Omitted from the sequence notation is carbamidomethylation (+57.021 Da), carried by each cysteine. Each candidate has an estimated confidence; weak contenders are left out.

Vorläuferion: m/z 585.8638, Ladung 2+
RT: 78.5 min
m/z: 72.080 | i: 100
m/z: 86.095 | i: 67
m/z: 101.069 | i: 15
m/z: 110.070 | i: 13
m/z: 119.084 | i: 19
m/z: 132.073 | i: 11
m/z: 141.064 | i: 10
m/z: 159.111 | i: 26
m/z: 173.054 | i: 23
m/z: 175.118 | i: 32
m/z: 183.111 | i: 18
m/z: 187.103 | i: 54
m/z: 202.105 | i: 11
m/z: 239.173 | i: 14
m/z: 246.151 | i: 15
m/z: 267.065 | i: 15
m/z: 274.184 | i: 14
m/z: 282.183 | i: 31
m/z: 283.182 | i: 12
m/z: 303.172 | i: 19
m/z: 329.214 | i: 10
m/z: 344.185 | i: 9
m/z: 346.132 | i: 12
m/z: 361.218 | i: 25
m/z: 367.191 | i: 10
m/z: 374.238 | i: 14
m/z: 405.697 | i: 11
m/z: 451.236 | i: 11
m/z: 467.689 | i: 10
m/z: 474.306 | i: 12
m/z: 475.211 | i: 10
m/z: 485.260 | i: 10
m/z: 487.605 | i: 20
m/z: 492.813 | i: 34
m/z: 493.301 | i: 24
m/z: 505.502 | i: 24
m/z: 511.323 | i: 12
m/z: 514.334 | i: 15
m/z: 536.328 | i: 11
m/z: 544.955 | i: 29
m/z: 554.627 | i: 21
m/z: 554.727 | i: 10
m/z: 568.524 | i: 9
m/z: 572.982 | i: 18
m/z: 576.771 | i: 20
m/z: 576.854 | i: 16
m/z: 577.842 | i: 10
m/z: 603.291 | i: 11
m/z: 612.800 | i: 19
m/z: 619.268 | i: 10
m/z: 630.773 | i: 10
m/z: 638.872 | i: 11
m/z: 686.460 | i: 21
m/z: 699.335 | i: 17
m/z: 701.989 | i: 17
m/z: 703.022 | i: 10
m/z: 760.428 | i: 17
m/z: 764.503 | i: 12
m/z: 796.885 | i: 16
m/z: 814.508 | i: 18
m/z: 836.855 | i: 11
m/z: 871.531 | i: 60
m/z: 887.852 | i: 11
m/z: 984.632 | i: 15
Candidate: VSIGQVLLSVR (99%)
Modifications: none | Formula: C52H95N15O15 | Theoretical neutral mass: 1169.7132 Da | Matched intensity: 40% | Bond coverage: 9 of 10 | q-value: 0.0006 | Observed mass: 1169.713 Da | Residues the ladder does not order: V6-L7
Peaks accounted for:
175.118  y1
274.184  y2
361.218  y3
474.306  y4
686.460  y6
814.508  y7
871.531  y8
984.632  y9
492.813  y9^2
536.328  y10^2
282.183  b3-H2O
159.111  a2
576.854  precursor-H2O^2
72.080  imm V
86.095  imm L/I

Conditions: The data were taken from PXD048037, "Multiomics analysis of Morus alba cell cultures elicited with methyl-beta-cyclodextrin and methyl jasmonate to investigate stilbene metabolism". Sample species: Morus alba. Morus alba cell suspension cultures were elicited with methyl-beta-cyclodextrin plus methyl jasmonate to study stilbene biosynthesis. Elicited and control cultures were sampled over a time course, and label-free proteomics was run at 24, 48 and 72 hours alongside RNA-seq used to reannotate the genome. Recorded for this sample: material: suspension culture cells; extract: total protein, phenol extraction, tryptic digest; time: 48 h. Digestion of the proteins employed trypsin. The measurements used 6550 iFunnel Q-TOF LC/MS as the mass spectrometer and CID for fragmentation.